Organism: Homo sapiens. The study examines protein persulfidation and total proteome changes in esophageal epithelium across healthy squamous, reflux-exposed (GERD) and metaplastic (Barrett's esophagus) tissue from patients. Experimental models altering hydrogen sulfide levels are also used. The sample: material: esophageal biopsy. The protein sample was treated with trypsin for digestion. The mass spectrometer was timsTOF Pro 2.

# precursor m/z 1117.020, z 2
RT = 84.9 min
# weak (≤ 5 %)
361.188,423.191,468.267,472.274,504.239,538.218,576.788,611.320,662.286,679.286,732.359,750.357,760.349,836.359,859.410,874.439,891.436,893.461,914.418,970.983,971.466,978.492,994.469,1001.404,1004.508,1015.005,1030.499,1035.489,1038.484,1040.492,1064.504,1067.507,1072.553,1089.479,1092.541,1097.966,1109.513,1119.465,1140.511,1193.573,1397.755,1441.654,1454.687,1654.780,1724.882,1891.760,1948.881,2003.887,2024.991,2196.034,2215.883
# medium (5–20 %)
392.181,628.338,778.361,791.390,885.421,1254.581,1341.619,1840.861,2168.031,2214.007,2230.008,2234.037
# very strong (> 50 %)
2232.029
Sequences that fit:
  DLYANTVLSGGSTM(diox)YPGIADR: uncertain
Precursor neutral mass: 2232.025 Da
Explained peaks:
mz,ion
361.188,y3
392.181,b3
611.320,y6-NH3
628.338,y6
760.349,b7-NH3
778.361,y15^2
791.390,y7
994.469,y19-NH3^2